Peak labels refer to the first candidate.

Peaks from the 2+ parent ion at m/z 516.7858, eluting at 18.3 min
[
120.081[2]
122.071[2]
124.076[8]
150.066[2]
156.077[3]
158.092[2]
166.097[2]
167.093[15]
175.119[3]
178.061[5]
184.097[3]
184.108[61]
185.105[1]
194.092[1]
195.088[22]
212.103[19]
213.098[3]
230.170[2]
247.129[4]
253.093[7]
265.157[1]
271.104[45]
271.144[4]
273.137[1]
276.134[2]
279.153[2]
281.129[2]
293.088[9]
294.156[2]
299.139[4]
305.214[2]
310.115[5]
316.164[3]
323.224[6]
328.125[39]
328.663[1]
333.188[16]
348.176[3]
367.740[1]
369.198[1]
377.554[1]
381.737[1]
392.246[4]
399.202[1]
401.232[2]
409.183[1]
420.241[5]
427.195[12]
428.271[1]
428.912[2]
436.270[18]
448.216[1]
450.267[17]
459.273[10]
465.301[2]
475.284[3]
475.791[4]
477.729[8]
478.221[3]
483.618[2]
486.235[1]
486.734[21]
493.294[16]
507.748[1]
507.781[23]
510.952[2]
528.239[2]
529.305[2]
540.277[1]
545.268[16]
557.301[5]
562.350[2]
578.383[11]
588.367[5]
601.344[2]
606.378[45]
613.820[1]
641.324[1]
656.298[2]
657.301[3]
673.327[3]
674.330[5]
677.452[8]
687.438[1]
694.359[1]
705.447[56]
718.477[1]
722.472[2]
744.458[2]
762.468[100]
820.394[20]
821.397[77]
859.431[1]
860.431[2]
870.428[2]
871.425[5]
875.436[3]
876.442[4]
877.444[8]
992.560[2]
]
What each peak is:
271.104: y2
328.125: y3
427.195: y4
540.277: y5
641.324: y6
392.246: b1
493.294: b2
606.378: b3
705.447: b4
762.468: b5
450.267: b6(2+)
253.093: y2-18
310.115: y3-18
409.183: y4-18
475.284: b2-18
588.367: b3-18
687.438: b4-18
744.458: b5-18
465.301: a2
578.383: a3
677.452: a4
507.781: precursor-18(2+)
167.093: internal GH-28
195.088: internal GH
294.156: internal VGH
305.214: whole tag
Putative peptide: [+304.2071]-STLVGHD
Est. probability: 99%
PTMs: a TMTpro tag on the N-terminus
Chemical formula: C38[13C]7H74N10[15N]2O15
Calculated monoisotopic mass: 1031.5572 Da
Explained intensity: 51%
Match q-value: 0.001
Source protein: Streptavidin (P22629)
Taxon: Streptomyces avidinii
Residues whose order the peaks leave open: none

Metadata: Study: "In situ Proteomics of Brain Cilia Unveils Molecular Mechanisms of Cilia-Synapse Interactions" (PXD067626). The sample was obtained from Mus musculus. Sample details: extract: streptavidin-enriched biotinylated proteins; fraction: fraction 3. The peptides result from digestion with trypsin. Fragmentation = HCD.